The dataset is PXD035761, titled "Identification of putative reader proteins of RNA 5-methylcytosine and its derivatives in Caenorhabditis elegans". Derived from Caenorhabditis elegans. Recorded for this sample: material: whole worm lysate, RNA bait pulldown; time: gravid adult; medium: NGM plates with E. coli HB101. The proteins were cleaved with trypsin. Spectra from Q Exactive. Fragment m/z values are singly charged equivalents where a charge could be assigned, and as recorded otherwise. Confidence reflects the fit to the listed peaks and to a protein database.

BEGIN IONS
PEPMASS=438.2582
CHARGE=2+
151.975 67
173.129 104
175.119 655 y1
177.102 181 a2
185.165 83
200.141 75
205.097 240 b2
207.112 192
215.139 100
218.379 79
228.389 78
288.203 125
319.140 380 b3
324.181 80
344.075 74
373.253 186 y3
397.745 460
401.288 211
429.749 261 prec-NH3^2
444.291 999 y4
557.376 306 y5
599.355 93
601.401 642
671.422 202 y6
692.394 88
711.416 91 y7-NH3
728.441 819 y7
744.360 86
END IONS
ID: FGNLAVVR (confident)
Mass error: -0.7 ppm | Share of listed intensity explained: 62% | Cleavages seen: 6 of 7 | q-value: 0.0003 | From protein: Splicing factor 3B subunit 3 (teg-4, O44985) | Protein positions: 1053-1060 | Measured neutral mass: 874.502 Da | Residues the ladder does not order: none